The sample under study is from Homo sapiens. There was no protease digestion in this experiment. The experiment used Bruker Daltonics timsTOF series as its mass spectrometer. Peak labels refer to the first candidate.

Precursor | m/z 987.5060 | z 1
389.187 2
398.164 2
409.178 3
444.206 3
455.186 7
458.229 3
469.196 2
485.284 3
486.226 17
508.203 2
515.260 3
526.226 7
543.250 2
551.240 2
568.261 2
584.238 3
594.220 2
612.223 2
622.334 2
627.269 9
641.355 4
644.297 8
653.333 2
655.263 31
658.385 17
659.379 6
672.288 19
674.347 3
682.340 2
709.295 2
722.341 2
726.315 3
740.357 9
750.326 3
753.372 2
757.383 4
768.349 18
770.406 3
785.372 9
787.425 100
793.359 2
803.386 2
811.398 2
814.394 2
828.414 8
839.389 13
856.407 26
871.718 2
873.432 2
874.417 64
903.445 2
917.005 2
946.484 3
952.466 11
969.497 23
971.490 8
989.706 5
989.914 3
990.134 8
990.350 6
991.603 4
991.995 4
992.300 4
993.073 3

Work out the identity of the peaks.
{"y6": 658.39, "y7 +E": 787.43, "b4": 486.23, "b5 +G": 543.25, "b6 +E": 672.29, "b7 +L": 785.37, "b8 +A": 856.41, "y6-17": 641.36, "b4-17": 469.20, "b5-17": 526.23, "b6-17": 655.26, "b7-17": 768.35, "b8-17": 839.39, "a4": 458.23, "a5": 515.26, "a6": 644.30, "a7": 757.38, "a8": 828.41, "precursor-18": 969.50, "y6+i": 659.38}

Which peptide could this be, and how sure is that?
AEERGELAL
Confidence: 99%